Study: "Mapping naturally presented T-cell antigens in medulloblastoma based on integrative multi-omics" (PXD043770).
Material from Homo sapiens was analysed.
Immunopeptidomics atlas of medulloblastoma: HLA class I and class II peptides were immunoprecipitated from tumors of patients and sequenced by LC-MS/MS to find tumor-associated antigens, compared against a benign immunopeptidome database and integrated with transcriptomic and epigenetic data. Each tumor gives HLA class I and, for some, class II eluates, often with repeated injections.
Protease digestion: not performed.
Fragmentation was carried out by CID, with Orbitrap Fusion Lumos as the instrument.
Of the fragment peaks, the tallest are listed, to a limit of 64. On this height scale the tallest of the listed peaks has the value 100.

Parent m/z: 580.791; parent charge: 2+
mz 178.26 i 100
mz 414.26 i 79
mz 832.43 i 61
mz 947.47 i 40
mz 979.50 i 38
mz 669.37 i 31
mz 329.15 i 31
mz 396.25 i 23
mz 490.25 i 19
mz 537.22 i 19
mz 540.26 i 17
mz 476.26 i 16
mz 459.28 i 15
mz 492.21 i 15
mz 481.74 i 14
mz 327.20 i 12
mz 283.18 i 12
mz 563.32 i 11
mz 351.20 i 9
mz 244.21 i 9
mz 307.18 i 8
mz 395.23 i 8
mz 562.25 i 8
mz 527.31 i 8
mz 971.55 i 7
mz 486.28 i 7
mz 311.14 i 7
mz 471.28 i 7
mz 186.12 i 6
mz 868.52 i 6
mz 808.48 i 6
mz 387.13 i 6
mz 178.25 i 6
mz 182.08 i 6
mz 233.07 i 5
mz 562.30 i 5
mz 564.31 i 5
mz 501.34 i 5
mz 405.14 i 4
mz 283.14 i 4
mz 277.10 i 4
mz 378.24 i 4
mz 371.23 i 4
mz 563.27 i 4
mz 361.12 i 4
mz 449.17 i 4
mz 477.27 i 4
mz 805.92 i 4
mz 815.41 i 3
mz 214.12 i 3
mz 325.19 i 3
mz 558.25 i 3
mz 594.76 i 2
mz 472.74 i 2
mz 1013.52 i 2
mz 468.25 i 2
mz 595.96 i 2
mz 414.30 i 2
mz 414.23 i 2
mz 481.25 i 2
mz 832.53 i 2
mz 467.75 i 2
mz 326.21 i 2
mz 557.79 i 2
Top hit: NVGRELYFY, high
Mods: none
Chemical formula: C55H77N13O15
Calculated monoisotopic mass: 1159.5662 Da
Share of listed intensity explained: 37%
Source protein: WD repeat-containing protein 20 (WDR20, Q8TBZ3)
Protein positions: 68-76
Protein's organism: Homo sapiens
Assigned peaks:
y1: 182.08
y2: 329.15
y3: 492.21
y7: 947.47
b2: 214.12
b6: 669.37
b7: 832.43
b8: 979.50
b8++: 490.25
y2-H2O: 311.14
b7-NH3: 815.41
b8-H2O++: 481.25
b8-NH3++: 481.74
a2: 186.12
internal RELY: 562.30